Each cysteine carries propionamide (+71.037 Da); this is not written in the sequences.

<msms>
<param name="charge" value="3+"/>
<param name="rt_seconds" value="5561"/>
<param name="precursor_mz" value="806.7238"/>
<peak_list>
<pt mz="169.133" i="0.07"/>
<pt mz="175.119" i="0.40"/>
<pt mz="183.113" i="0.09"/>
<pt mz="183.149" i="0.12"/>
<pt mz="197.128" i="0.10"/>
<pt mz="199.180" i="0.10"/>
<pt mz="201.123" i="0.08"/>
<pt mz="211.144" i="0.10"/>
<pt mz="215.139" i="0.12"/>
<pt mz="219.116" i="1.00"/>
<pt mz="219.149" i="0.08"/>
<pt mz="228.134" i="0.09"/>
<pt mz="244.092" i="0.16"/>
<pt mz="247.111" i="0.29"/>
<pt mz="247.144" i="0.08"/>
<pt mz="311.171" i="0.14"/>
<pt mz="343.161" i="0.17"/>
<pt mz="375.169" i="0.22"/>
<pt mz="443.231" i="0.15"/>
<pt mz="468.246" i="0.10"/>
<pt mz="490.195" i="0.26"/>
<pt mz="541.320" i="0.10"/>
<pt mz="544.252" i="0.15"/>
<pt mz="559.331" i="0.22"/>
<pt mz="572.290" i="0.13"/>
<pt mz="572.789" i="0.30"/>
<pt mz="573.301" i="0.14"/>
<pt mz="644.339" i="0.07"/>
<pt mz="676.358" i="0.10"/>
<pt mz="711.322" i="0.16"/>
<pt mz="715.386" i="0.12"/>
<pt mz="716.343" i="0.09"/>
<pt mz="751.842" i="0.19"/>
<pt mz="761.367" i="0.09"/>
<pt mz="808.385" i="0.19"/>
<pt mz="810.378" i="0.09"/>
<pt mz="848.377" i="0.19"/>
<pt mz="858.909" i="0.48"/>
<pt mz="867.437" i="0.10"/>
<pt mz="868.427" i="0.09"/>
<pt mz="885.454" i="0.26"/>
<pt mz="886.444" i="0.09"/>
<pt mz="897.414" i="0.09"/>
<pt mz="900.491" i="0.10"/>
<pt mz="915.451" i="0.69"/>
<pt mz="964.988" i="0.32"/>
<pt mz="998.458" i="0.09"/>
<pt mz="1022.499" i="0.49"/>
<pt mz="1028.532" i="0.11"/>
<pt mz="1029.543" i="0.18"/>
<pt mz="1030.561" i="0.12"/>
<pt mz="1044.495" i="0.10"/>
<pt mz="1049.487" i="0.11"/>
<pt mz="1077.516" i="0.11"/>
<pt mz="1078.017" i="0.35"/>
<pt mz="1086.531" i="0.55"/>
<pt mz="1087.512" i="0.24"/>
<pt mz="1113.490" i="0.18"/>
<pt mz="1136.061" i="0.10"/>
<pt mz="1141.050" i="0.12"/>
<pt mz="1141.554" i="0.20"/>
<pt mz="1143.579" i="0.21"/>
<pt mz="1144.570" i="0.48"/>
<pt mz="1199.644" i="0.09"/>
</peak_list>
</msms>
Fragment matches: 175.119 y1 +R, 559.331 y4 +LRD, 885.454 y7 +NPD, 443.231 y7++, 1087.512 y9 +SD, 751.842 y13++, 808.385 y14++ +L, 858.909 y15++ +T, 915.451 y16++ +L, 964.988 y17++ +V, 1022.499 y18++ +D, 1086.531 y19++ +Q, 1136.061 y20++ +V, 247.111 b2 +M[+15.9949]V, 375.169 b3 +Q, 490.195 b4 +D, 541.320 y4-H2O, 867.437 y7-H2O, 868.427 y7-NH3, 1077.516 y19-H2O++, 1078.017 y19-NH3++, 183.113 b2-CH4SO, 311.171 b3-CH4SO, 219.116 a2, 197.128 LT-H2O internal, 215.139 LT internal, 228.134 VQ internal, 244.092 QD internal, 343.161 VQD internal
Peptide candidates:
  M[+15.9949]VQDVLTLATQDSDNPDLRDR - confident
PTMs: oxidation on M1
Theoretical neutral mass: 2417.1493 Da
Mass error: +0.1 ppm
Share of listed intensity explained: 62%
Bonds covered: 12 of 20
From protein: Clathrin/coatomer adaptor adaptin-like N-terminal domain-containing protein (PANT1444_LOCUS19258, A0A7S0NE38)
Residues: 536-556
Order taken from the database: A9-D12, S13-D14, N15-D17, L18-D20

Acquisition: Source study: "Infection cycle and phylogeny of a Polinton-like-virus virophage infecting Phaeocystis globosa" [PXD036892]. Sample details: method: Q Exactive HF. Cleavage enzyme: trypsin. Tandem mass spectra were obtained by HCD.